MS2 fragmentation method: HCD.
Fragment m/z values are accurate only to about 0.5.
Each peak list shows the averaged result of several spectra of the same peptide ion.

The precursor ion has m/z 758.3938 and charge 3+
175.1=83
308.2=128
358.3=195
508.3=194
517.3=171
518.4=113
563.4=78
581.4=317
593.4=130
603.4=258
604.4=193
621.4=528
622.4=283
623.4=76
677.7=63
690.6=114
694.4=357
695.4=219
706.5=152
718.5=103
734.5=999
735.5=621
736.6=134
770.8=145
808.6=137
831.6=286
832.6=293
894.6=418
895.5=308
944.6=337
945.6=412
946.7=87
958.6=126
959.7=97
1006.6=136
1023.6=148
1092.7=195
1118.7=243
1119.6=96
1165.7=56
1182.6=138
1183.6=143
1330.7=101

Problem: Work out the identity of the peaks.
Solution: {"b4": 508.3, "y5-H2O": 563.4, "y5": 581.4, "a5": 593.4, "b5-H2O": 603.4, "b5": 621.4, "b5 isotope": 622.4, "b11(2+)": 690.6, "y6": 694.4, "a6": 706.5, "b6": 734.5, "b6 isotope": 735.5, "y13(2+)": 770.8, "b7": 831.6, "y8": 894.6, "y8 isotope": 895.5, "b8": 944.6, "y10-NH3": 1165.7, "y10": 1182.6}

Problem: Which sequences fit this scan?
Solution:
- EHLQLLPLFC(+57.02)QSLLEM(+15.99)GTK: 99%